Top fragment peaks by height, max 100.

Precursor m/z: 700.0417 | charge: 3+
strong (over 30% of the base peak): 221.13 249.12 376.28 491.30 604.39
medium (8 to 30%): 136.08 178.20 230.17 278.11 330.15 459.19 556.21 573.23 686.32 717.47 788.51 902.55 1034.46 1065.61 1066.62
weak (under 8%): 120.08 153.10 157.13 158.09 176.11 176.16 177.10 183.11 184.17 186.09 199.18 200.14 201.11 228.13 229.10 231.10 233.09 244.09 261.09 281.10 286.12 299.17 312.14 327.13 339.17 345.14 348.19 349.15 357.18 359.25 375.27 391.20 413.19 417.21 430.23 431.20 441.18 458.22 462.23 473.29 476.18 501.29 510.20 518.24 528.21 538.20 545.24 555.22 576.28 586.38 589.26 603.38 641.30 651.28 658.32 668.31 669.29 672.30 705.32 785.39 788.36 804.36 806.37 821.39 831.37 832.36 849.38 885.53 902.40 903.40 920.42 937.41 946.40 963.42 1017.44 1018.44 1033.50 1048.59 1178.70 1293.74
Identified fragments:
immonium F: 120.08
immonium Y: 136.08
int. NA-CO: 158.09
int. NA: 186.09
int. NI-CO: 200.14
int. PM-CO: 201.11
a2: 221.13
int. NI: 228.13
int. PM: 229.10
tag ion: 230.17
int. TE: 231.10
int. MT: 233.09
int. EN: 244.09
b2: 249.12
int. YN: 278.11
int. NAI: 299.17
int. PMT-H2O: 312.14
int. TEN-H2O: 327.13
int. PMT: 330.15
int. ENI-H2O: 339.17
int. TEN: 345.14
b3: 348.19
int. YNA: 349.15
int. ENI: 357.18
y1-NH3: 359.25
y1: 376.28
int. NIY: 391.20
int. TENI: 458.22
int. PMTE: 459.19
int. IYNA: 462.23
y2-H2O: 473.29
int. MTEN: 476.18
y2: 491.30
int. PMTEN: 573.23
y3-H2O: 586.38
y3: 604.39
int. PMTENI: 686.32
y4: 717.47
b7-H2O: 788.36
y5: 788.51
b7: 806.37
y6-NH3: 885.53
b8-H2O: 902.40
y6: 902.55
b8-H2O M+1: 903.40
b8: 920.42
b9: 1033.50
y7-NH3: 1048.59
y7: 1065.61
y7 M+1: 1066.62
y8: 1178.70
Suggested sequence: TFVPMTENIYNAIIDK[TMT6plex]
Match probability: 99%
Modified residues: a TMT 6/10/11-plex tag on K16
Formula: C93[13C]4H153N20[15N]O28S
Calculated monoisotopic mass: 2097.1019 Da
Error: +0.6 ppm
Explained intensity: 83%
Backbone bonds with an ion: 11 of 15
Order not fixed by the main ion series: T1-F2, P4-E7

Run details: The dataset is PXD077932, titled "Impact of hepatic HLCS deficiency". Derived from Mus musculus. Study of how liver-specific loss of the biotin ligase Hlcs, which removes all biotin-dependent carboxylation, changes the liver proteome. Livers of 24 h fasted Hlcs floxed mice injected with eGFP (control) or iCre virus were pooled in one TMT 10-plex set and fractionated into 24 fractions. The digesting enzyme was trypsin. Instrument used: Orbitrap Fusion Lumos. Fragmentation used: HCD.